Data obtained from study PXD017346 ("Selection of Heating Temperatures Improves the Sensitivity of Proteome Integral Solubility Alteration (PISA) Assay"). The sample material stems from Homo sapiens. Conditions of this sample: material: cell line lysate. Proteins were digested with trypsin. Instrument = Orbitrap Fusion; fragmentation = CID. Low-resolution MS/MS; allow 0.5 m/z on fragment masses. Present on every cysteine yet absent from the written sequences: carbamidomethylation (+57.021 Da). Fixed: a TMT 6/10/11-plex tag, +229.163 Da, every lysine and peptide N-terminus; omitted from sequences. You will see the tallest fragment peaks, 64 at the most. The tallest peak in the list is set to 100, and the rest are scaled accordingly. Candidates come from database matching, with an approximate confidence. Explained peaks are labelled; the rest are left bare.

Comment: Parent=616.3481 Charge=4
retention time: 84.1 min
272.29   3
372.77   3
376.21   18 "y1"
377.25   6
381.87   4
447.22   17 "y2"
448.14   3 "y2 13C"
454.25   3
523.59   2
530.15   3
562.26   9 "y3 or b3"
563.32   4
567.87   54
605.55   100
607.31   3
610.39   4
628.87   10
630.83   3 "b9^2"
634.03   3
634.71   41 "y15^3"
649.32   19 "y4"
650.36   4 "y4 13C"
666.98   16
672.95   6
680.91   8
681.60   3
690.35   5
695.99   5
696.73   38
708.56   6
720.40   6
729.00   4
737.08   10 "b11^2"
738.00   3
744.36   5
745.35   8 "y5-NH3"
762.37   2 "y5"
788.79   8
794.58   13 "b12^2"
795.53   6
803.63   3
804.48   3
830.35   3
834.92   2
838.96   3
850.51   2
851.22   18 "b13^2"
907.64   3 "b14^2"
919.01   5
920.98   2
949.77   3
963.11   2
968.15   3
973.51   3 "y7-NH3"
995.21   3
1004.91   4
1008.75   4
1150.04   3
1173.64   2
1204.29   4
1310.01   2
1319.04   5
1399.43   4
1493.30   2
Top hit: FNAHEFATLVIDILSDAK
Posterior probability: 0.99
Mods: only the fixed ones
Elemental formula: C108[13C]8H182N24[15N]2O32
Calculated monoisotopic mass: 2461.3623 Da
Precursor mass error: +0.4 ppm
Explained intensity: 31%
Backbone bonds with an ion: 8 of 17
From protein: ARF GTPase-activating protein GIT2 (GIT2, Q14161)
Position in protein: 337-354
Protein's organism: Homo sapiens
Observed mass: 2461.363 Da
Stretches of unproven order: F1-A3, H4-L9, V10-I11, S15-D16